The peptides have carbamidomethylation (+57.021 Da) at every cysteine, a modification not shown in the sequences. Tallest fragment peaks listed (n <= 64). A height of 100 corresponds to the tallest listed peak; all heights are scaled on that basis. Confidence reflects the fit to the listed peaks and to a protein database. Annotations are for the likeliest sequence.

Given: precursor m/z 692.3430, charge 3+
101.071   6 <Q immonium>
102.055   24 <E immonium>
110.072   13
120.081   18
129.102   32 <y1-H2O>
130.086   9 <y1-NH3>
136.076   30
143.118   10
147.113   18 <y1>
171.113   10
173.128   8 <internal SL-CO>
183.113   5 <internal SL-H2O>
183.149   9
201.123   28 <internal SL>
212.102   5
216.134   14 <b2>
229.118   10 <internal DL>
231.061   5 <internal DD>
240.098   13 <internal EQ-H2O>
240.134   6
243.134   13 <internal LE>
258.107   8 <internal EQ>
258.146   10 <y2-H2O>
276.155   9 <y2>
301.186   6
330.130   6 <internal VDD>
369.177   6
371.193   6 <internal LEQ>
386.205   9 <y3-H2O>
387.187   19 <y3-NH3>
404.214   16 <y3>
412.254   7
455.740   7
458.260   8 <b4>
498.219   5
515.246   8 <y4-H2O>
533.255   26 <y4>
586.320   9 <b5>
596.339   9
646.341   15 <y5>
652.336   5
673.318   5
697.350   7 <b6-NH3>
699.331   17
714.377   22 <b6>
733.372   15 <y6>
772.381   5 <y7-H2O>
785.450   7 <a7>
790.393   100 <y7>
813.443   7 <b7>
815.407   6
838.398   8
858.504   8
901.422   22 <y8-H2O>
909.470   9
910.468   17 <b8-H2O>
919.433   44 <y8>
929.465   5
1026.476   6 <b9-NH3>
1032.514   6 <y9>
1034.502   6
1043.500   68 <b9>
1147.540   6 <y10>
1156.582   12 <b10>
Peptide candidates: {"SKLEQQVDDLEGSLEQEK": "99%"}
Modified residues: none
Calculated mass: 2074.0066 Da
Error: +0.3 ppm
Share of listed intensity explained: 76%
Bonds covered: 15 of 17
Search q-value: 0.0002
Precursor neutral mass: 2074.007 Da
Order taken from the database: S1-K2, L3-E4

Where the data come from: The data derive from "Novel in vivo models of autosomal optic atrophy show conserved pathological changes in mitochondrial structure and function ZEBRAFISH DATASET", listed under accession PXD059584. The sample was prepared from Danio rerio. Experimental condition: material: larval heads. Peptides were produced with trypsin as the protease. Spectrometer: Q Exactive. Fragments with a clear isotope pattern were recalculated as singly charged ions.